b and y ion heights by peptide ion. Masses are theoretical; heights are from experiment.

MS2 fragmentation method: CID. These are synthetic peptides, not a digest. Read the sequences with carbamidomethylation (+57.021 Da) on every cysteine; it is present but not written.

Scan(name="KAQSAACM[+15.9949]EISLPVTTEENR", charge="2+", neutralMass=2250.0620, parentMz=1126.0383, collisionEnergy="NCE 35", peak_mz=np.array([945.464, 1306.613, 1145.580, 1058.548, 749.342, 1258.664, 1106.497, 1387.706, 1765.810, 1694.772, 1502.734, 1193.529, 648.295, 1061.991, 993.413, 1534.742, 1923.879, 557.304, 1962.915, 1603.782, 547.247, 848.411, 1836.847, 717.335, 418.204, 864.370, 1704.829, 486.267, 1833.872, 1026.472, 702.336, 415.230, 883.408, 918.927, 328.198, 917.440, 629.836, 802.395, 694.357, 962.443, 597.268, 653.810, 573.293, 852.918]), rel_int=np.array([100, 37, 33, 15, 14, 12, 12, 7, 6, 6, 6, 6, 6, 6, 5, 4, 3, 3, 3, 3, 3, 2, 2, 2, 2, 2, 2, 1, 1, 1, 1, 1, 1, 1, 1, 1, 1, 1, 1, 1, 1, 1, 1, 1]), ann=["y(8)", "b(12)", "y(10)", "y(9)", "y(6)", "y(11)", "b(10)", "y(12)", "y(15)", "y(14)", "b(14)", "b(11)", "y(5)", "y(19)^2+", "b(9)", "y(13)", "y(17)", "b(6)", "b(18)", "b(15)", "y(4)", "y(7)", "y(16)", "b(7)", "y(3)", "b(8)", "b(16)", "b(5)", "b(17)", "y(18)^2+", "b(13)^2+", "b(4)", "y(15)^2+", "y(16)^2+", "b(3)", "b(17)^2+", "y(11)^2+", "b(15)^2+", "y(12)^2+", "y(17)^2+", "b(11)^2+", "b(12)^2+", "y(10)^2+", "b(16)^2+"])

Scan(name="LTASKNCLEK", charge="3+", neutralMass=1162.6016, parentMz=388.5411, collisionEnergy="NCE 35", peak_mz=np.array([475.242, 525.766, 215.139, 439.724, 396.208, 509.255, 663.313, 147.113, 373.208, 332.160, 276.155, 501.303, 549.270, 444.734, 286.176, 791.408, 775.377, 878.440, 275.139, 251.155, 888.461, 195.123, 615.346, 389.239]), rel_int=np.array([100, 25, 10, 4, 1, 1, 1, 1, 1, 1, 1, 1, 1, 1, 1, 1, 1, 1, 1, 1, 1, 1, 1, 1]), ann=["y(8)^2+", "y(9)^2+", "b(2)", "y(7)^2+", "y(6)^2+", "b(9)^2+", "y(5)", "y(1)", "b(4)", "y(5)^2+", "y(2)", "b(5)", "y(4)", "b(8)^2+", "b(3)", "y(6)", "b(7)", "y(7)", "y(4)^2+", "b(5)^2+", "b(8)", "y(3)^2+", "b(6)", "y(3)"])

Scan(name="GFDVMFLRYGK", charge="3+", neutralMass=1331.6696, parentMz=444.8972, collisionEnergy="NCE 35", peak_mz=np.array([565.279, 507.284, 457.749, 205.097, 320.124, 392.229, 419.193, 318.695, 550.233, 593.789, 367.198, 483.747, 638.331, 262.153, 636.383, 697.301, 204.134, 783.451, 523.299, 147.113, 810.385, 914.492, 966.487, 1013.560, 184.102]), rel_int=np.array([100, 16, 10, 10, 4, 3, 2, 1, 1, 1, 1, 1, 1, 1, 1, 1, 1, 1, 1, 1, 1, 1, 1, 1, 1]), ann=["b(9)^2+", "y(8)^2+", "y(7)^2+", "b(2)", "b(3)", "y(6)^2+", "b(4)", "y(5)^2+", "b(5)", "b(10)^2+", "y(3)", "b(8)^2+", "y(10)^2+", "y(4)^2+", "y(5)", "b(6)", "y(2)", "y(6)", "y(4)", "y(1)", "b(7)", "y(7)", "b(8)", "y(8)", "y(3)^2+"])

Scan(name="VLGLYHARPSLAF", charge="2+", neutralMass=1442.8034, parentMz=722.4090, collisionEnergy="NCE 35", peak_mz=np.array([639.870, 898.489, 1061.553, 616.333, 910.526, 761.430, 534.292, 604.351, 690.393, 683.388, 672.875, 754.425, 1231.658, 531.280, 270.181, 587.822, 449.748, 546.329, 383.265, 1207.695, 1174.637, 213.160, 455.767, 504.293, 237.123, 1278.732, 1094.611, 1007.578, 342.197, 350.207, 437.239, 1344.742, 381.219]), rel_int=np.array([100, 63, 48, 45, 43, 42, 38, 35, 26, 24, 17, 15, 13, 9, 9, 7, 7, 5, 4, 3, 2, 2, 2, 1, 1, 1, 1, 1, 1, 1, 1, 1, 1]), ann=["b(12)^2+", "y(8)", "y(9)", "y(11)^2+", "b(8)", "y(7)", "y(5)", "b(11)^2+", "y(6)", "b(6)", "y(12)^2+", "b(7)", "y(11)", "y(9)^2+", "b(3)", "y(10)^2+", "y(8)^2+", "b(5)", "b(4)", "b(11)", "y(10)", "b(2)", "b(8)^2+", "b(9)^2+", "y(2)", "b(12)", "b(10)", "b(9)", "b(6)^2+", "y(3)", "y(4)", "y(12)", "y(7)^2+"])

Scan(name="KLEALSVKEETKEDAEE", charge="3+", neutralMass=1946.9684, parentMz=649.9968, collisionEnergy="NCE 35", peak_mz=np.array([910.444, 900.965, 853.902, 836.444, 741.451, 800.925, 789.381, 821.352, 1079.438, 592.210, 555.350, 950.395, 604.270, 564.319, 743.412, 614.843, 869.545, 697.320, 678.890, 720.305, 642.382, 753.862, 371.229, 442.266, 277.103, 1207.532, 242.186, 1228.678, 540.222, 348.140, 463.167, 1127.631, 1393.633, 998.588, 435.276, 1306.601, 411.180, 278.179, 321.695, 653.804, 1485.816, 1506.717, 1356.773, 186.118]), rel_int=np.array([100, 85, 60, 34, 19, 19, 17, 14, 13, 13, 13, 10, 10, 10, 9, 9, 9, 8, 7, 6, 4, 4, 3, 3, 3, 3, 2, 2, 2, 2, 2, 1, 1, 1, 1, 1, 1, 1, 1, 1, 1, 1, 1, 1]), ann=["y(16)^2+", "b(16)^2+", "y(15)^2+", "b(15)^2+", "b(7)", "b(14)^2+", "y(14)^2+", "y(7)", "y(9)", "y(5)", "b(5)", "y(8)", "y(10)^2+", "b(10)^2+", "b(13)^2+", "b(11)^2+", "b(8)", "y(12)^2+", "b(12)^2+", "y(6)", "b(6)", "y(13)^2+", "b(3)", "b(4)", "y(2)", "y(10)", "b(2)", "b(11)", "y(9)^2+", "y(3)", "y(4)", "b(10)", "y(12)", "b(9)", "b(8)^2+", "y(11)", "y(7)^2+", "b(5)^2+", "b(6)^2+", "y(11)^2+", "b(13)", "y(13)", "b(12)", "b(3)^2+"])

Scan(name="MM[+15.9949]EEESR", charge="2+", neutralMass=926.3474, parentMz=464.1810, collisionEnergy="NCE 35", peak_mz=np.array([649.279, 262.151, 279.083, 398.661, 796.314, 520.236, 537.168, 391.194, 408.126, 666.211, 175.119, 753.243, 325.143]), rel_int=np.array([100, 36, 31, 28, 25, 24, 19, 18, 14, 12, 5, 2, 1]), ann=["y(5)", "y(2)", "b(2)", "y(6)^2+", "y(6)", "y(4)", "b(4)", "y(3)", "b(3)", "b(5)", "y(1)", "b(6)", "y(5)^2+"])

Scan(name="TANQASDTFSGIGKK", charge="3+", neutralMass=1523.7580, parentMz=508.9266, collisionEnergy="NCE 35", peak_mz=np.array([676.844, 619.822, 712.362, 555.793, 520.275, 173.092, 502.335, 419.245, 589.367, 415.194, 486.231, 476.759, 789.337, 837.483, 736.435, 688.290, 295.187, 287.135, 368.721, 1110.579, 332.229, 689.833, 1039.542, 952.510, 573.263, 251.671, 936.406, 275.208, 147.113, 1193.543, 1080.459, 1250.565, 223.160, 1023.438]), rel_int=np.array([100, 9, 8, 7, 4, 3, 1, 1, 1, 1, 1, 1, 1, 1, 1, 1, 1, 1, 1, 1, 1, 1, 1, 1, 1, 1, 1, 1, 1, 1, 1, 1, 1, 1]), ann=["y(13)^2+", "y(12)^2+", "y(14)^2+", "y(11)^2+", "y(10)^2+", "b(2)", "y(5)", "y(8)^2+", "y(6)", "b(4)", "b(5)", "y(9)^2+", "b(8)", "y(8)", "y(7)", "b(7)", "y(6)^2+", "b(3)", "y(7)^2+", "y(11)", "y(3)", "b(14)^2+", "y(10)", "y(9)", "b(6)", "y(5)^2+", "b(9)", "y(2)", "y(1)", "b(12)", "b(11)", "b(13)", "y(4)^2+", "b(10)"])

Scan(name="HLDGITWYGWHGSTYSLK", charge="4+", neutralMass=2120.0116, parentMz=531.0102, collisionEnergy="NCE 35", peak_mz=np.array([649.812, 522.251, 568.280, 585.954, 742.852, 495.570, 683.820, 637.330, 793.375, 493.740, 536.283, 319.169, 433.544, 823.410, 412.208, 423.199, 755.393, 366.177, 446.730, 539.769, 260.197, 566.947, 510.292, 615.291, 475.223, 878.428, 698.372, 251.150, 268.645, 624.297, 621.281, 611.340, 892.452, 592.271, 887.902, 306.174, 661.992, 347.229, 456.216, 806.371, 379.189, 298.156, 360.182, 378.200, 931.418, 212.103, 255.650, 174.118, 1135.553, 1298.616, 987.960, 1229.574]), rel_int=np.array([100, 51, 37, 33, 26, 25, 18, 18, 17, 17, 16, 16, 12, 10, 9, 8, 4, 4, 4, 4, 3, 2, 2, 2, 2, 2, 2, 1, 1, 1, 1, 1, 1, 1, 1, 1, 1, 1, 1, 1, 1, 1, 1, 1, 1, 1, 1, 1, 1, 1, 1, 1]), ann=["y(11)^2+", "b(9)^2+", "y(10)^2+", "y(15)^3+", "y(12)^2+", "y(12)^3+", "b(11)^2+", "b(6)", "y(13)^2+", "b(8)^2+", "b(5)", "b(6)^2+", "y(11)^3+", "b(7)", "b(7)^2+", "b(4)", "y(7)", "b(3)", "y(8)^2+", "y(9)^2+", "y(2)", "y(14)^3+", "y(4)", "b(10)^2+", "b(12)^3+", "y(15)^2+", "y(6)", "b(2)", "b(5)^2+", "y(16)^3+", "b(16)^3+", "y(5)", "y(8)", "b(15)^3+", "b(15)^2+", "y(5)^2+", "y(17)^3+", "y(3)", "b(11)^3+", "b(14)^2+", "y(10)^3+", "y(8)^3+", "y(9)^3+", "y(7)^2+", "b(16)^2+", "b(4)^2+", "y(4)^2+", "y(3)^2+", "y(10)", "y(11)", "b(17)^2+", "b(10)"])

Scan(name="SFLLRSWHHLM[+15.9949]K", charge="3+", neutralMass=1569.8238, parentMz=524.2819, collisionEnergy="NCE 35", peak_mz=np.array([668.869, 612.327, 712.866, 514.277, 235.108, 544.291, 681.350, 582.807, 639.349, 407.232, 742.403, 555.785, 1027.547, 272.649, 348.192, 890.488, 341.179, 704.409, 294.148, 445.748, 617.377, 477.734, 461.276, 434.218, 309.192, 954.461, 867.429, 204.120, 1110.562]), rel_int=np.array([100, 26, 22, 14, 11, 11, 10, 9, 7, 5, 4, 4, 4, 4, 3, 3, 3, 3, 3, 2, 2, 1, 1, 1, 1, 1, 1, 1, 1]), ann=["y(10)^2+", "y(9)^2+", "b(11)^2+", "b(8)^2+", "b(2)", "y(4)", "y(5)", "b(9)^2+", "b(10)^2+", "y(3)", "y(11)^2+", "y(8)^2+", "b(8)", "y(4)^2+", "b(3)", "b(7)", "y(5)^2+", "b(6)", "y(2)", "b(7)^2+", "b(5)", "y(7)^2+", "b(4)", "y(6)^2+", "b(5)^2+", "y(7)", "y(6)", "y(3)^2+", "y(8)"])

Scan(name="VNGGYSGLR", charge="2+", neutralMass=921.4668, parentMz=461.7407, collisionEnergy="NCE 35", peak_mz=np.array([709.363, 432.257, 214.119, 595.320, 412.206, 345.224, 652.341, 823.406, 175.119, 271.140, 491.225, 328.162, 288.203, 355.185, 748.362, 578.257, 216.632, 298.164, 635.278, 136.074]), rel_int=np.array([100, 45, 28, 20, 15, 11, 10, 10, 8, 5, 5, 3, 2, 2, 1, 1, 1, 1, 1, 1]), ann=["y(7)", "y(4)", "b(2)", "y(5)", "y(8)^2+", "y(3)", "y(6)", "y(8)", "y(1)", "b(3)", "b(5)", "b(4)", "y(2)", "y(7)^2+", "b(8)", "b(6)", "y(4)^2+", "y(5)^2+", "b(7)", "Imm-Y"])